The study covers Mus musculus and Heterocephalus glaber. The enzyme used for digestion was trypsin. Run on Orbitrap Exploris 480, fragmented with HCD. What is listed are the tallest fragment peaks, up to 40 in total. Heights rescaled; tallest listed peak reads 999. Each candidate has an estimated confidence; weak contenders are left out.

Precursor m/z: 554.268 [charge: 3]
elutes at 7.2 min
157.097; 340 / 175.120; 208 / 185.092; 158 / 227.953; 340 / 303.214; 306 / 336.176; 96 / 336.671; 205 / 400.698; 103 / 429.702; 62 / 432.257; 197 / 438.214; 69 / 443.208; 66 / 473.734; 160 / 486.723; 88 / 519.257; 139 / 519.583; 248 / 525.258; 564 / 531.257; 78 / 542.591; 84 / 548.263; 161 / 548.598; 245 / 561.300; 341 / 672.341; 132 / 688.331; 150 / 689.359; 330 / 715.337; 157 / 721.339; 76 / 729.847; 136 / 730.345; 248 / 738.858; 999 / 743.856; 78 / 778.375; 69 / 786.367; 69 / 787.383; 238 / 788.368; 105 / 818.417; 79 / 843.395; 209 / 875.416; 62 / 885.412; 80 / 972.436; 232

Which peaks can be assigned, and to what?
175.120 → y1
303.214 → y2
432.257 → y3
561.300 → y4
689.359 → y5
875.416 → y7
438.214 → y7^2+
473.734 → y8^2+
688.331 → y12^2+
738.858 → y13^2+
787.383 → y14^2+
525.258 → y14^3+
185.092 → b2
715.337 → b7
786.367 → b8
843.395 → b9
972.436 → b10
486.723 → b10^2+
336.176 → y5-H2O^2+
336.671 → y5-NH3^2+
400.698 → y6-H2O^2+
429.702 → y7-NH3^2+
729.847 → y13-H2O^2+
730.345 → y13-NH3^2+
778.375 → y14-H2O^2+
157.097 → a2
548.263 → parent-H2O^3+
548.598 → parent-NH3^3+

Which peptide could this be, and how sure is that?
#1 SPTTRGDAGEQEEKR, probability 0.99